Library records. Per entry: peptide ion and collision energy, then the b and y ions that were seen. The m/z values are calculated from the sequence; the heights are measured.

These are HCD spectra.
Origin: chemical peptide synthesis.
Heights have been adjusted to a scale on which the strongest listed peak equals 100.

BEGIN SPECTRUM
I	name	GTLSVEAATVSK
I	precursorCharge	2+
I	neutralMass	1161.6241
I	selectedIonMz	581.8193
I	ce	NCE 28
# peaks
1004.562=18.3 (y10) | 891.478=100.0 (y9) | 804.446=57.5 (y8) | 705.378=89.6 (y7) | 658.341=1.5 (b7) | 587.304=0.9 (b6)
576.335=30.7 (y6) | 553.309=2.8 (y11++) | 505.298=13.5 (y5) | 502.785=6.1 (y10++) | 458.261=1.7 (b5) | 446.243=1.1 (y9++)
434.261=13.3 (y4) | 402.727=4.4 (y8++) | 359.193=11.6 (b4) | 333.213=6.6 (y3) | 272.160=4.1 (b3) | 234.145=11.8 (y2)
159.076=10.7 (b2) | 147.113=3.3 (y1)
END SPECTRUM

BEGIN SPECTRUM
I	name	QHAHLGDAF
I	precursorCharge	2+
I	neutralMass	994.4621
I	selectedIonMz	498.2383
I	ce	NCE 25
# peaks
867.411=8.3 (y8) | 830.390=24.9 (b8) | 759.353=10.0 (b7) | 730.352=43.5 (y7) | 659.315=9.6 (y6) | 644.326=10.6 (b6)
522.256=10.1 (y5) | 434.209=13.4 (y8++) | 415.699=40.3 (b8++) | 380.180=23.9 (b7++) | 237.123=47.7 (y2) | 166.086=100.0 (y1)
END SPECTRUM

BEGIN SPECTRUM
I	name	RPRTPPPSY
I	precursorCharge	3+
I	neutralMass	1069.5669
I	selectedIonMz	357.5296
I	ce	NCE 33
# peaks
802.468=4.2 (b7) | 705.415=4.6 (b6) | 445.254=20.2 (b8++) | 401.738=39.3 (b7++) | 353.211=89.8 (b6++) | 304.685=36.7 (b5++)
269.113=3.0 (y2) | 256.159=100.0 (b4++) | 205.635=9.0 (b3++) | 182.081=70.1 (y1)
END SPECTRUM